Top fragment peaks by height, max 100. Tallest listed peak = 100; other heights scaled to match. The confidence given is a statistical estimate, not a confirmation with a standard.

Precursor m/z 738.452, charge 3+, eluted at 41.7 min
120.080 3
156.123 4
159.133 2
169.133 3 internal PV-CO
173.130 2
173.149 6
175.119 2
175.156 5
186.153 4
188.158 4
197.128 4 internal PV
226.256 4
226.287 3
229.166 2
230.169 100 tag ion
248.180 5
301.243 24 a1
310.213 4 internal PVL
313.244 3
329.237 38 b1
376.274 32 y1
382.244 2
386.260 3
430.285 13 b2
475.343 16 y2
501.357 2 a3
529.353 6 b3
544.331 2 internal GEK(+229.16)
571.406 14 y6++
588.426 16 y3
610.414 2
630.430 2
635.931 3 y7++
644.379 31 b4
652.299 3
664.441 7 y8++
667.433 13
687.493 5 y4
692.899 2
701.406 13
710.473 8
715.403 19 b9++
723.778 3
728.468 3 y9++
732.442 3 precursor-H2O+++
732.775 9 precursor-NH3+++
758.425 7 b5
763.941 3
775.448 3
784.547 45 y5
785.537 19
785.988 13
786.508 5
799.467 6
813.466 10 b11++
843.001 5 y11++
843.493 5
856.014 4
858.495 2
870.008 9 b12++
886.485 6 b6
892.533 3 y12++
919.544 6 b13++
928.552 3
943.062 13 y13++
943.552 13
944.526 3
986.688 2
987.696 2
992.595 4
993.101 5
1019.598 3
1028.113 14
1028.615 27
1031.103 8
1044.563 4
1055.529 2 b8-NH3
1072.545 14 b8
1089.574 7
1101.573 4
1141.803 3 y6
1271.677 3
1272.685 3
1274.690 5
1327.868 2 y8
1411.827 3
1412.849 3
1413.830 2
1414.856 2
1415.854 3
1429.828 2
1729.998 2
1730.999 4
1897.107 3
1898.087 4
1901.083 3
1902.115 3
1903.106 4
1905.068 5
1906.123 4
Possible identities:
#1 (+229.16)-VTVDNQGEK(+229.16)PVLVK(+229.16) - 0.99
Calculated monoisotopic mass: 2212.3400 Da; Intensity explained: 60%; From protein: Pogo transposable element with KRAB domain (POGK, Q9P215); Location: 376-389; Residues whose order the peaks leave open: none

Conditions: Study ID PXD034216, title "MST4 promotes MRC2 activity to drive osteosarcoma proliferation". Species of origin: Homo sapiens. The sample: strain: SaOS-2; material: osteosarcoma cells; tmt mix: MST4 overexpression and empty vector control, three replicates each. Cleaved with trypsin. Instrument used: Orbitrap Fusion. Fragmentation used: HCD.